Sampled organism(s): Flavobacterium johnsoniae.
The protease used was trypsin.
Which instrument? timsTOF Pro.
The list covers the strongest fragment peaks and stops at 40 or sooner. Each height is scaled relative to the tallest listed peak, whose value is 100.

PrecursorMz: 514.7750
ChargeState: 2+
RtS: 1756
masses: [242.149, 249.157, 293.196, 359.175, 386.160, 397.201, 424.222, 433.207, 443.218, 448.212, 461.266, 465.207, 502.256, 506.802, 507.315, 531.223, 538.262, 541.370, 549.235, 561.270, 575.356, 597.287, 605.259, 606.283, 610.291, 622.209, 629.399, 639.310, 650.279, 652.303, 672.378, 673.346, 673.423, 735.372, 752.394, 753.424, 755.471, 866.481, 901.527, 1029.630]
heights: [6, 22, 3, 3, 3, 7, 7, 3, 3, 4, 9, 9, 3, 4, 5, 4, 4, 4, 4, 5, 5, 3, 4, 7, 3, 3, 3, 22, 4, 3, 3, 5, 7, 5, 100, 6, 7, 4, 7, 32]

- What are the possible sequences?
  YIITNNYK
Certainty: 0.99

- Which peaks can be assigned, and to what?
  424.222 y3 +NYK, 538.262 y4 +N, 639.310 y5 +T, 752.394 y6 +I, 735.372 y6-NH3, 249.157 a2

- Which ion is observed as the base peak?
  At m/z 752.394 the ion is y6, which denotes the last 6 residues (ITNNYK), charge 1+.